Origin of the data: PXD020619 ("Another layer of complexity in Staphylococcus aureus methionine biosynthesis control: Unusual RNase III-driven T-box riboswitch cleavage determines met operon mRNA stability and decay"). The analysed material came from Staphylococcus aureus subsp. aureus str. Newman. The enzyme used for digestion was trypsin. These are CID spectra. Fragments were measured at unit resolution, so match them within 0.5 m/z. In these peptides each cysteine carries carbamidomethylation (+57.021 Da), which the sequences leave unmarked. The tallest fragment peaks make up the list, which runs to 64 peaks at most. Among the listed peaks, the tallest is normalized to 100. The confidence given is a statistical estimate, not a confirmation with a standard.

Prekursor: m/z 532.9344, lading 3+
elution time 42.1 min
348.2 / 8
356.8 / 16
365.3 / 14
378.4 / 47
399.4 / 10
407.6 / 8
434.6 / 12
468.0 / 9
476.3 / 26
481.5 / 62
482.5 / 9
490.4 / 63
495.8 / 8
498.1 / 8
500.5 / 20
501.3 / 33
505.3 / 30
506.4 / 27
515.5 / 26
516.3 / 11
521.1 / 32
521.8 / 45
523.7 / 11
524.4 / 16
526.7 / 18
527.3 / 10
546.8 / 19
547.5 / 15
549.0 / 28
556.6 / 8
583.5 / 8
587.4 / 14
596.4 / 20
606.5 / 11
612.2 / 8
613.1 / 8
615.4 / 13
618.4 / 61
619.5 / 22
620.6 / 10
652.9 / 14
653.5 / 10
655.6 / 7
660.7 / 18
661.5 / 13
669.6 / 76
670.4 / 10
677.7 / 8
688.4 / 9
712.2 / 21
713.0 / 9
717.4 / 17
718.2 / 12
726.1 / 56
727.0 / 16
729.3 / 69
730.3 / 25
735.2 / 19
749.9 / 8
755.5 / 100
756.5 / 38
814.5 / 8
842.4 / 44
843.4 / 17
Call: NRDDNNIHLMNLK [50%]; or NRDDNNIHLMNIK [50%]
Ions assigned, assuming the first: 755.5 [y6]; 669.6 [b11++]; 729.3 [b6]; 490.4 [b8++]; 481.5 [b8-H2O++]; 618.4 [y5]; 726.1 [b12++]; 378.4 [y6++]; 842.4 [b7]; 756.5 [y6 isotope]; 501.3 [b4]; 505.3 [y4]; 549.0 [y9++]; 730.3 [b6 isotope]; 619.5 [y5 isotope]; 546.8 [b9++]; 843.4 [b7 isotope]; 365.3 [b6++]; 606.5 [y10++]; 612.2 [b10++]